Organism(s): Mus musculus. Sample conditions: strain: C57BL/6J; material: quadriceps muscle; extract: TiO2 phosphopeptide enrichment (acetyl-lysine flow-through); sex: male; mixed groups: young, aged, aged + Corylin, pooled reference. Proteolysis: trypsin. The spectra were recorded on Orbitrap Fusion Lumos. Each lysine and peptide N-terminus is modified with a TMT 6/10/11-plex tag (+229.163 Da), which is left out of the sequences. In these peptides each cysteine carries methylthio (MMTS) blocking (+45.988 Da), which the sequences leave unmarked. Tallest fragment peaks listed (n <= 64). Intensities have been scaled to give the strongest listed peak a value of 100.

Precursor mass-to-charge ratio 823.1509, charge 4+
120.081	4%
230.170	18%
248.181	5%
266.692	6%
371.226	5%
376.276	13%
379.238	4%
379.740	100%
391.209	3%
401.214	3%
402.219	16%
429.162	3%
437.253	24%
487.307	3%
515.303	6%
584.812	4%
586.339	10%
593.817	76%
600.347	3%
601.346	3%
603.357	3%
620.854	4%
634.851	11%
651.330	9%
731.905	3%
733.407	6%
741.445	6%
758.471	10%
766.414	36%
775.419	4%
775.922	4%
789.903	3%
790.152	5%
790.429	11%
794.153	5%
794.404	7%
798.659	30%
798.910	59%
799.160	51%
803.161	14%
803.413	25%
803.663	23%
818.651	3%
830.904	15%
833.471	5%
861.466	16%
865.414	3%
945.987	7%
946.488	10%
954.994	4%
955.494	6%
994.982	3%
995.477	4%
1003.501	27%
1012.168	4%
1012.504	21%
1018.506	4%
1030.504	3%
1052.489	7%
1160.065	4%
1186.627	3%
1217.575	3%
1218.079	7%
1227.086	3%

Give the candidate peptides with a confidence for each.
1) GDLAFGAPGPRPPS[+79.9663]PFDDPTDDPERK	99%

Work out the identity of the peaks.
imm F (120.081), tag ion (230.170), y2^2+ (266.692), y4-17^2+ (371.226), y1 (376.276), y4^2+ (379.740), b2 (402.219), internal DDPT (429.162), y5^2+ (437.253), a3 (487.307), b3 (515.303), y8-18^2+ (584.812), b4 (586.339), y8^2+ (593.817), b11^2+ (634.851), y9^2+ (651.330), b13^2+ (731.905), b5 (733.407), y4-17 (741.445), y4 (758.471), b14-98^2+ (766.414), b6 (790.429), precursor-98^4+ (798.659), precursor-98^4+ isotope (798.910), precursor-98^4+ 2nd isotope (799.160), precursor-18^4+ (818.651), y12^2+ (830.904), a7 (833.471), b7 (861.466), y13-98^2+ (865.414), b17-98^2+ (945.987), b17-98^2+ isotope (946.488), b17^2+ (994.982), b17^2+ isotope (995.477), b18-98^2+ (1003.501), b18^2+ (1052.489), b21-98^2+ (1160.065), y8 (1186.627), b22-98^2+ (1217.575), b22-98^2+ isotope (1218.079)

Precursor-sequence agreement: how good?
Using the theoretical m/z of 823.1537, one obtains an error of -3.4 ppm.

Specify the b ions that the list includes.
b2, b3, b4, b5, b6, b7, b11, b13, b17 and b18.

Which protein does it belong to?
Mediator of RNA polymerase II transcription subunit 12 (Med12, A2AGH6), residues 623 to 648.